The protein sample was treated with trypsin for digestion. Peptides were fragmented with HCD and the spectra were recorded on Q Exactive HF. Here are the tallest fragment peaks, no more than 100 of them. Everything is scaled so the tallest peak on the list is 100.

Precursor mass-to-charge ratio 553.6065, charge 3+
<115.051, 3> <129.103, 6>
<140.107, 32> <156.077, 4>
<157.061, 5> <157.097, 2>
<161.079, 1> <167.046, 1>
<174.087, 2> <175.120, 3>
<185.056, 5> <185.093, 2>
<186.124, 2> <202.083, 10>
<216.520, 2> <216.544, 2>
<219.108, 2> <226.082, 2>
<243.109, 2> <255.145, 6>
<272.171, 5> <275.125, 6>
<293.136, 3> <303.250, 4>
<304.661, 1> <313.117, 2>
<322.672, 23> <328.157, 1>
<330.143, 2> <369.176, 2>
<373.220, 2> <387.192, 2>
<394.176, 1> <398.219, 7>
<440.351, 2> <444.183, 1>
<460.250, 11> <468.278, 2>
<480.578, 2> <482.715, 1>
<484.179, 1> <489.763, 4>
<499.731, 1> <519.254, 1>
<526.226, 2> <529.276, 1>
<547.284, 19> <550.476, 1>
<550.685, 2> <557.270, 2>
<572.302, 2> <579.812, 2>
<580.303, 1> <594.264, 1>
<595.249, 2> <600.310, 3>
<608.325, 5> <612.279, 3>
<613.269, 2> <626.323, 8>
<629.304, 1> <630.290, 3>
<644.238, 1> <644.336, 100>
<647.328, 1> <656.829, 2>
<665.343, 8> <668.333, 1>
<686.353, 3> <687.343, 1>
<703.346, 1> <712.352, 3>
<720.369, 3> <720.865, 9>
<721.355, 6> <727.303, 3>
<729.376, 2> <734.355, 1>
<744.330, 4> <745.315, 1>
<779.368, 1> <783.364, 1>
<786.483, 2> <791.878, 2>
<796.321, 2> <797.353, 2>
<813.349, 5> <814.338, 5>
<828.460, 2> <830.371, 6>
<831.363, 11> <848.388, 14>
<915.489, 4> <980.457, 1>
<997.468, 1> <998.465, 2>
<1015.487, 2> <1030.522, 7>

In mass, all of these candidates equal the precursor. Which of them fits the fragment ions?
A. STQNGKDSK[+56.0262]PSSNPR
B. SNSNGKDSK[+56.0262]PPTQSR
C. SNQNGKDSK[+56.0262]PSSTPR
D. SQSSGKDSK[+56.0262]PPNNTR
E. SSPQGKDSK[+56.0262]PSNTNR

SNQNGKDSK[+56.0262]PSSTPR (C). Count of matched b and y ions: 2 for A, 3 for B, 21 for C, 1 for D and 2 for E.

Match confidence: 0.90
Interpreted peaks:
| m/z | ion |
|---|---|
| 175.120 | y1 |
| 272.171 | y2 |
| 373.220 | y3 |
| 460.250 | y4 |
| 547.284 | y5 |
| 644.336 | y6 |
| 322.672 | y6^2 |
| 828.460 | y7 |
| 915.489 | y8 |
| 1030.522 | y9 |
| 579.812 | y10^2 |
| 608.325 | y11^2 |
| 665.343 | y12^2 |
| 729.376 | y13^2 |
| 202.083 | b2 |
| 330.143 | b3 |
| 444.183 | b4 |
| 629.304 | b6 |
| 744.330 | b7 |
| 831.363 | b8 |
| 1015.487 | b9 |
| 255.145 | y2-NH3 |
| 529.276 | y5-H2O |
| 626.323 | y6-H2O |
| 656.829 | y12-NH3^2 |
| 720.369 | y13-H2O^2 |
| 720.865 | y13-NH3^2 |
| 185.056 | b2-NH3 |
| 313.117 | b3-NH3 |
| 484.179 | b5-NH3 |
| 612.279 | b6-NH3 |
| 727.303 | b7-NH3 |
| 813.349 | b8-H2O |
| 814.338 | b8-NH3 |
| 997.468 | b9-H2O |
| 998.465 | b9-NH3 |
| 499.731 | b9-NH3^2 |
| 174.087 | a2 |
| 157.097 | internal PS-CO |
| 185.093 | internal PS |
| 186.124 | internal GK |
| 243.109 | internal NQ |
| 369.176 | internal DSK[+56.0262]-H2O |
| 387.192 | internal DSK[+56.0262] |